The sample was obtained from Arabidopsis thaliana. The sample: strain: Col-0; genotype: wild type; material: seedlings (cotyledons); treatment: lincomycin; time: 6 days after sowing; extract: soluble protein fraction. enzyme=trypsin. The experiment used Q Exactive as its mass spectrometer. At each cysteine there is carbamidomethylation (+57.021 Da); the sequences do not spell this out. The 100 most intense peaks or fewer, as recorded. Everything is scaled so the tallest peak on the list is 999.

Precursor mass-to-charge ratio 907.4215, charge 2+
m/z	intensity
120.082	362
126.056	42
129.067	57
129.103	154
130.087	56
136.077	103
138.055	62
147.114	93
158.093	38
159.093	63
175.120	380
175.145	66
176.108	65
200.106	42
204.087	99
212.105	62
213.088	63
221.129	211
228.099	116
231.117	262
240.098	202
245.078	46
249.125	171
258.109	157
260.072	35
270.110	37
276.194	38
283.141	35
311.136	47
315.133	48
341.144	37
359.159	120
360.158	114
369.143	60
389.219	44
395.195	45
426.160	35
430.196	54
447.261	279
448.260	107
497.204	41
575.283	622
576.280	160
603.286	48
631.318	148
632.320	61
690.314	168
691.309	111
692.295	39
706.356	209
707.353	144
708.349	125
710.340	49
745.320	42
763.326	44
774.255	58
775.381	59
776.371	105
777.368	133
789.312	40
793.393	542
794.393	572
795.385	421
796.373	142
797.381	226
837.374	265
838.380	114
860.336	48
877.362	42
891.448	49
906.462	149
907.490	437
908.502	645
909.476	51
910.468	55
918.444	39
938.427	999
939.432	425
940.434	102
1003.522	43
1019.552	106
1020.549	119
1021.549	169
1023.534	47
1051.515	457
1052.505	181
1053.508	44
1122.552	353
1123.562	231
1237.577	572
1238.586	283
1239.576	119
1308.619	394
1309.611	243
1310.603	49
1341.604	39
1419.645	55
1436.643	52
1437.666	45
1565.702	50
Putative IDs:
- FTEQADAITFDGEVDR, probability 99%
Formula: C78H116N20O30
Monoisotopic mass: 1812.8166 Da
Precursor mass error: +6.5 ppm
Cleavages seen: 11 of 15
Measured neutral mass: 1812.828 Da
Stretches of unproven order: F1-T2, E3-Q4, G12-E13, V14-D15
Annotated peaks: 175.120: y1, 389.219: y3, 575.283: y5, 690.314: y6, 837.374: y7, 938.427: y8, 1051.515: y9, 1122.552: y10, 1237.577: y11, 1308.619: y12, 1565.702: y14, 249.125: b2, 692.295: b6, 763.326: b7, 158.093: y1-NH3, 1419.645: y13-NH3, 231.117: b2-H2O, 360.158: b3-H2O, 745.320: b7-H2O, 221.129: a2, 200.106: int. QA, 240.098: int. EQ-H2O, 258.109: int. EQ, 315.133: int. QAD, 359.159: int. TEQ, 430.196: int. TEQA, 120.082: F immonium, 838.380: y7 isotope, 939.432: y8 isotope, 940.434: y8 2nd isotope, 1123.562: y10 isotope, 1238.586: y11 isotope, 1309.611: y12 isotope, 1310.603: y12 2nd isotope